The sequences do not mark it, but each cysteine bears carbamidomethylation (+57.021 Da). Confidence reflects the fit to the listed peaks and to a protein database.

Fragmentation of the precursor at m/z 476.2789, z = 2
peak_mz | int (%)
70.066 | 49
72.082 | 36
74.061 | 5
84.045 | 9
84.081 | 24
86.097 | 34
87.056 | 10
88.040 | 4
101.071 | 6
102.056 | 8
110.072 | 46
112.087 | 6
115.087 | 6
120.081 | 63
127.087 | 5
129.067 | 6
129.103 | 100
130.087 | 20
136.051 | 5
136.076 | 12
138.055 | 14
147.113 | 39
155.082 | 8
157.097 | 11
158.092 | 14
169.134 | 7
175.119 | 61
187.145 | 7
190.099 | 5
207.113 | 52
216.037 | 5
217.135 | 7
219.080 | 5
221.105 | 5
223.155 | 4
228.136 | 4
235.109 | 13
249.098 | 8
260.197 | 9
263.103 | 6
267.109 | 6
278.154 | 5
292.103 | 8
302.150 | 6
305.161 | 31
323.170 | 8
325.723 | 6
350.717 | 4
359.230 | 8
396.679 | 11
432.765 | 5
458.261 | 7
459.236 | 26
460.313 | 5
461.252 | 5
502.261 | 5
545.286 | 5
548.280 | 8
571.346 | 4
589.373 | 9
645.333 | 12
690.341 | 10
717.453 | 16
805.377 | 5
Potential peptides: {"SFKETVLK": "firm"}
PTMs: none
Molecular formula: C44H74N10O13
Monoisotopic mass: 950.5437 Da
Explained intensity: 48%
Species: Ectocarpus siliculosus
Observed mass: 950.543 Da
Order not fixed by the main ion series: K3-E4, T5-V6
Peak annotations: y1-H2O (129.103), imm F (120.081), a2 (207.113), y1 (147.113), imm V (72.082), imm L/I (86.097), imm K-NH3 (84.081), y1-NH3 (130.087), y6 (717.453), b2 (235.109), imm E-H2O (84.045), y2 (260.197), imm E (102.056), y6²⁺ (359.230), internal KETV (458.261), y7²⁺ (432.765), imm T (74.061), y4 (460.313), y6-NH3²⁺ (350.717), y5-H2O (571.346)

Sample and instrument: Species of origin: Ectocarpus siliculosus. Recorded for this sample: strain: Ec32; material: histones from isolated nuclei; extract: acid-extracted histones, SDS-PAGE gel band, protease digest. The digest was prepared with trypsin. The spectra come from Q Exactive HF-X, and fragmentation was by HCD.